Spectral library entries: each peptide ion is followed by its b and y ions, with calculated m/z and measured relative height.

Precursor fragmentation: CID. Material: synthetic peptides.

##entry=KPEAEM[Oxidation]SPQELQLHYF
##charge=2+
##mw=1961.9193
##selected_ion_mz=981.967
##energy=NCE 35
329.150 (int. 15) = y2
355.198 (int. 21) = b3
426.235 (int. 19) = b4
466.208 (int. 154) = y3
539.272 (int. 3) = y8^2
555.277 (int. 63) = b5
572.253 (int. 12) = b10^2
579.293 (int. 80) = y4
587.798 (int. 4) = y9^2
628.795 (int. 13) = b11^2
631.314 (int. 2) = y10^2
692.824 (int. 22) = b12^2
702.313 (int. 36) = b6
707.351 (int. 82) = y5
749.366 (int. 34) = b13^2
769.353 (int. 8) = y12^2
789.345 (int. 70) = b7
804.872 (int. 36) = y13^2
817.896 (int. 761) = b14^2
820.435 (int. 106) = y6
869.393 (int. 22) = y14^2
886.398 (int. 70) = b8
899.427 (int. 1000) = b15^2
917.919 (int. 182) = y15^2
1014.456 (int. 33) = b9
1077.536 (int. 8) = y8
1143.499 (int. 92) = b10
1174.589 (int. 147) = y9
1256.583 (int. 108) = b11
1261.621 (int. 67) = y10
1384.641 (int. 126) = b12
1408.657 (int. 42) = y11
1497.725 (int. 254) = b13
1537.699 (int. 11) = y12
1608.736 (int. 43) = y13
1634.784 (int. 3) = b14
1737.779 (int. 33) = y14
1797.848 (int. 1) = b15
1834.832 (int. 2) = y15

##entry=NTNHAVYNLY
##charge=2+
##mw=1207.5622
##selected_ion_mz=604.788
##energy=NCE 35
182.081 (int. 28) = y1
216.098 (int. 1) = b2
295.165 (int. 66) = y2
319.156 (int. 1) = b6^2
330.141 (int. 1) = b3
400.688 (int. 1) = b7^2
409.208 (int. 35) = y3
457.709 (int. 94) = b8^2
467.200 (int. 4) = b4
497.243 (int. 94) = y8^2
514.251 (int. 1000) = b9^2
538.237 (int. 13) = b5
547.767 (int. 3) = y9^2
572.271 (int. 143) = y4
637.305 (int. 219) = b6
671.340 (int. 5) = y5
742.377 (int. 3) = y6
800.369 (int. 107) = b7
879.436 (int. 1) = y7
914.411 (int. 167) = b8
993.479 (int. 5) = y8
1027.496 (int. 135) = b9
1094.526 (int. 1) = y9

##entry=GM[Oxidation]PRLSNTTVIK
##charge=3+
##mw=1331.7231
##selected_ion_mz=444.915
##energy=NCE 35
130.602 (int. 1) = y2^2
147.113 (int. 1) = y1
180.136 (int. 1) = y3^2
205.064 (int. 74) = b2
229.613 (int. 1) = b4^2
230.660 (int. 1) = y4^2
260.197 (int. 1) = y2
281.184 (int. 1) = y5^2
286.155 (int. 1) = b5^2
329.671 (int. 8) = b6^2
338.205 (int. 1) = y6^2
359.265 (int. 2) = y3
381.721 (int. 2) = y7^2
386.692 (int. 5) = b7^2
437.216 (int. 5) = b8^2
438.263 (int. 3) = y8^2
458.218 (int. 1) = b4
460.313 (int. 6) = y4
487.740 (int. 2) = b9^2
516.314 (int. 1) = y9^2
537.274 (int. 2) = b10^2
561.361 (int. 5) = y5
564.840 (int. 1000) = y10^2
571.302 (int. 3) = b5
593.816 (int. 2) = b11^2
638.358 (int. 1) = y11^2
658.334 (int. 3) = b6
675.404 (int. 6) = y6
762.436 (int. 2) = y7
772.377 (int. 1) = b7
873.425 (int. 1) = b8
875.520 (int. 1) = y8
1073.541 (int. 1) = b10

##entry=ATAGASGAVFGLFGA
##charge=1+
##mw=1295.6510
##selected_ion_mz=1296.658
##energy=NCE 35
372.188 (int. 3) = b5
407.229 (int. 3) = y4
459.220 (int. 2) = b6
464.250 (int. 11) = y5
516.241 (int. 8) = b7
587.278 (int. 40) = b8
611.319 (int. 44) = y6
686.347 (int. 87) = b9
710.387 (int. 51) = y7
781.424 (int. 61) = y8
833.415 (int. 104) = b10
838.446 (int. 40) = y9
890.437 (int. 55) = b11
925.478 (int. 25) = y10
996.515 (int. 17) = y11
1003.521 (int. 324) = b12
1053.536 (int. 118) = y12
1124.573 (int. 73) = y13
1150.589 (int. 483) = b13
1207.611 (int. 1000) = b14
1225.621 (int. 95) = y14

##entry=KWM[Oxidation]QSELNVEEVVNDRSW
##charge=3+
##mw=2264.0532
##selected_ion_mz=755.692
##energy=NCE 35
282.132 (int. 9) = y4^2
292.129 (int. 91) = y2
315.182 (int. 8) = b2
339.154 (int. 14) = y5^2
339.157 (int. 14) = b5^2
388.688 (int. 7) = y6^2
438.222 (int. 46) = y7^2
448.230 (int. 57) = y3
460.221 (int. 16) = b7^2
462.217 (int. 22) = b3
502.743 (int. 25) = y8^2
517.242 (int. 36) = b8^2
563.257 (int. 146) = y4
566.776 (int. 91) = b9^2
567.265 (int. 91) = y9^2
590.276 (int. 28) = b4
631.298 (int. 122) = b10^2
673.820 (int. 69) = y11^2
677.300 (int. 393) = y5
677.308 (int. 393) = b5
695.819 (int. 133) = b11^2
730.362 (int. 75) = y12^2
745.353 (int. 263) = b12^2
776.369 (int. 327) = y6
794.884 (int. 362) = y13^2
794.887 (int. 362) = b13^2
806.350 (int. 57) = b6
838.400 (int. 28) = y14^2
851.909 (int. 151) = b14^2
875.437 (int. 97) = y7
902.429 (int. 38) = y15^2
909.422 (int. 89) = b15^2
919.434 (int. 65) = b7
975.947 (int. 53) = y16^2
987.473 (int. 773) = b16^2
1004.480 (int. 120) = y8
1030.989 (int. 1000) = b17^2
1033.477 (int. 76) = b8
1068.986 (int. 118) = y17^2
1132.546 (int. 62) = b9
1133.522 (int. 89) = y9
1232.591 (int. 13) = y10
1261.588 (int. 19) = b10
1346.634 (int. 9) = y11
1390.631 (int. 17) = b11
1459.718 (int. 1) = y12
1489.699 (int. 4) = b12
1817.837 (int. 1) = b15

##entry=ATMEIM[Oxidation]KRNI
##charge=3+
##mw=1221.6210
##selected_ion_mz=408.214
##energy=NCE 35
132.102 (int. 12) = y1
173.092 (int. 76) = b2
246.145 (int. 2) = y2
265.674 (int. 3) = y4^2
304.133 (int. 2) = b3
339.192 (int. 27) = y5^2
402.246 (int. 632) = y3
433.175 (int. 3) = b4
460.255 (int. 73) = y7^2
525.775 (int. 1000) = y8^2
530.341 (int. 7) = y4
546.259 (int. 108) = b5
546.270 (int. 108) = b9^2
576.299 (int. 126) = y9^2
677.376 (int. 6) = y5
790.460 (int. 1) = y6

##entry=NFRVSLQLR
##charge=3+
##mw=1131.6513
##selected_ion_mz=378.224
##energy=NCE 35
144.605 (int. 3) = y2^2
175.119 (int. 78) = y1
208.634 (int. 106) = y3^2
209.614 (int. 18) = b3^2
259.148 (int. 49) = b4^2
262.119 (int. 134) = b2
265.176 (int. 183) = y4^2
288.203 (int. 591) = y2
302.664 (int. 142) = b5^2
308.692 (int. 102) = y5^2
359.206 (int. 273) = b6^2
416.262 (int. 1000) = y3
418.220 (int. 75) = b3
423.235 (int. 73) = b7^2
436.277 (int. 760) = y7^2
509.811 (int. 635) = y8^2
517.288 (int. 75) = b4
529.346 (int. 311) = y4
604.320 (int. 71) = b5
616.378 (int. 67) = y5
715.446 (int. 12) = y6
717.404 (int. 38) = b6
845.463 (int. 3) = b7

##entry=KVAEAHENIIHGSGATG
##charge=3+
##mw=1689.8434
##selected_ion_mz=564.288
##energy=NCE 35
177.087 (int. 1) = y2
214.629 (int. 3) = b4^2
293.633 (int. 7) = y7^2
305.146 (int. 39) = y4
318.677 (int. 5) = b6^2
406.717 (int. 3) = y9^2
463.738 (int. 77) = y10^2
499.287 (int. 5) = b5
528.259 (int. 641) = y11^2
553.304 (int. 16) = b10^2
586.258 (int. 284) = y7
596.789 (int. 54) = y12^2
621.833 (int. 265) = b11^2
636.346 (int. 221) = b6
650.344 (int. 100) = b12^2
696.829 (int. 57) = y14^2
699.342 (int. 234) = y8
722.371 (int. 486) = b14^2
732.347 (int. 649) = y15^2
765.389 (int. 100) = b7
781.882 (int. 1000) = y16^2
808.413 (int. 275) = b16^2
812.426 (int. 72) = y9
879.432 (int. 79) = b8
926.469 (int. 165) = y10
992.516 (int. 41) = b9
1055.512 (int. 98) = y11
1105.600 (int. 82) = b10
1192.571 (int. 10) = y12
1242.659 (int. 3) = b11
1263.608 (int. 3) = y13
1299.680 (int. 1) = b12
1386.712 (int. 2) = b13
1392.650 (int. 1) = y14
1443.734 (int. 1) = b14

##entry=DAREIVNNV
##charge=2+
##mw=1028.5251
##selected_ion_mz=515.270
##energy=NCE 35
187.071 (int. 20) = b2
232.129 (int. 175) = y2
293.153 (int. 2) = b5^2
343.172 (int. 90) = b3
346.172 (int. 484) = y3
399.709 (int. 86) = b7^2
422.238 (int. 21) = y7^2
445.241 (int. 361) = y4
456.730 (int. 930) = b8^2
472.215 (int. 46) = b4
558.325 (int. 27) = y5
585.299 (int. 607) = b5
684.367 (int. 1000) = b6
687.367 (int. 72) = y6
798.410 (int. 406) = b7
843.468 (int. 29) = y7
912.453 (int. 128) = b8
914.505 (int. 106) = y8

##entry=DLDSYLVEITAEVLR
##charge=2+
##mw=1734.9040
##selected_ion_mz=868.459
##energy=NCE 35
288.203 (int. 101) = y2
344.145 (int. 27) = b3
387.271 (int. 121) = y3
401.245 (int. 22) = y7^2
431.177 (int. 38) = b4
515.301 (int. 19) = y9^2
516.314 (int. 506) = y4
587.351 (int. 754) = y5
594.241 (int. 115) = b5
653.374 (int. 15) = y11^2
688.399 (int. 822) = y6
707.325 (int. 552) = b6
754.404 (int. 64) = y13^2
801.483 (int. 532) = y7
806.393 (int. 542) = b7
930.525 (int. 1000) = y8
935.436 (int. 352) = b8
1029.594 (int. 774) = y9
1048.520 (int. 467) = b9
1142.678 (int. 530) = y10
1149.567 (int. 512) = b10
1220.604 (int. 113) = b11
1305.741 (int. 55) = y11
1349.647 (int. 121) = b12
1392.773 (int. 34) = y12
1448.716 (int. 149) = b13
1507.800 (int. 28) = y13
1561.800 (int. 105) = b14

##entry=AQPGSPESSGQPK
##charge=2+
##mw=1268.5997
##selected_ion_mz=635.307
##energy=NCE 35
200.103 (int. 23) = b2
244.166 (int. 5) = y2
297.156 (int. 1) = b3
302.158 (int. 1) = y6^2
354.177 (int. 2) = b4
372.224 (int. 1) = y3
429.246 (int. 2) = y4
441.209 (int. 17) = b5
516.278 (int. 1) = y5
535.759 (int. 1000) = y11^2
538.262 (int. 4) = b6
599.789 (int. 2) = y12^2
603.310 (int. 3) = y6
667.305 (int. 1) = b7
732.352 (int. 1) = y7
754.337 (int. 1) = b8
829.405 (int. 41) = y8
841.369 (int. 1) = b9
898.390 (int. 1) = b10
916.437 (int. 5) = y9
973.458 (int. 3) = y10
1026.449 (int. 10) = b11
1070.511 (int. 177) = y11
1123.501 (int. 1) = b12